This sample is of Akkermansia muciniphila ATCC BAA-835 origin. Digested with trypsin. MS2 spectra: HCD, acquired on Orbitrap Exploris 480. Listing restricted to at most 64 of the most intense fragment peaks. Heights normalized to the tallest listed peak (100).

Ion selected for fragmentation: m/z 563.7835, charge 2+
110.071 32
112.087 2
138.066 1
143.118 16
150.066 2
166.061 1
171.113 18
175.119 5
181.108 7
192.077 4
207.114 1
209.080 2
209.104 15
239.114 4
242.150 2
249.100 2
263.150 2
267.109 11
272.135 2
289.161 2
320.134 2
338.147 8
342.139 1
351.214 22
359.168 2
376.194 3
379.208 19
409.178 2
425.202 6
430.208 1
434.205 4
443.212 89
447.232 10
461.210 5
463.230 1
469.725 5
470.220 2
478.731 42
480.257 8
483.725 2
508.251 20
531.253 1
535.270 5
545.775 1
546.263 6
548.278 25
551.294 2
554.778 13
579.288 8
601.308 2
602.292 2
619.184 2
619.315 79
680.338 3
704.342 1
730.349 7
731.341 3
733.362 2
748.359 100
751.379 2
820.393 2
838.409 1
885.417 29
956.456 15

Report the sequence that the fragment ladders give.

Precursor m/z 563.7835 at 2+ works out to 1125.552 Da neutral mass.

y series | from C-terminus | start H2O + H+ (19.018):
y1 175.119: +156.101 = R
y2 289.161: +114.042 = N
y3 376.194: +87.033 = S
y4 447.232: +71.038 = A
y5 548.278: +101.046 = T
y6 619.315: +71.037 = A
y7 748.359: +129.044 = E
y8 885.417: +137.058 = H
y9 956.456: +71.039 = A
End of the y ladder to MH+: 170.10 = tentatively A + V, or G + L/I, order unknown

Series: b; read from: N-terminus; start: a proton (1.007):
b2 171.113: +170.106 = tentatively A + V, or G + L/I, order unknown
b3 242.150: +71.037 = A
b4 379.208: +137.058 = H
b5 508.251: +129.043 = E
b6 579.288: +71.037 = A
b7 680.338: +101.050 = T
b8 751.379: +71.041 = A
b9 838.409: +87.030 = S
Difference between MH+ less water and the last b ion: 270.14 = tentatively N + R, order unknown

Together the steps give <gap 170.106>AHEATASNR, with each open stretch written as its mass.

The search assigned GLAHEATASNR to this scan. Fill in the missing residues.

- GL: calculated 170.106, observed 170.106
Its calculated mass is 1125.553 Da, and the precursor gives 1125.552.

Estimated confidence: confident
Ion assignments: Imm-H at 110.071, Imm-R-NH3 at 112.087, a2 at 143.118, b2 at 171.113, y1 at 175.119, int. AH-CO at 181.108, int. AH at 209.104, int. HE-CO at 239.114, b3 at 242.150, int. HE-H2O at 249.100, int. HE at 267.109, y2-NH3 at 272.135, y2 at 289.161, int. AHE-H2O at 320.134, int. AHE at 338.147, a4 at 351.214, y3-NH3 at 359.168, y3 at 376.194, b4 at 379.208, y4-NH3 at 430.208, y8-H2O++ at 434.205, y8++ at 443.212, y4 at 447.232, y9-H2O++ at 469.725, y9-NH3++ at 470.220, y9++ at 478.731, a5 at 480.257, b5 at 508.251, y5-NH3 at 531.253, y10++ at 535.270, y5 at 548.278, a6 at 551.294, precursor-H2O++ at 554.778, b6 at 579.288, y6-H2O at 601.308, y6-NH3 at 602.292, y6 at 619.315, b7 at 680.338, y7-H2O at 730.349, b8-H2O at 733.362, y7 at 748.359, b8 at 751.379, b9-H2O at 820.393, b9 at 838.409, y8 at 885.417, y9 at 956.456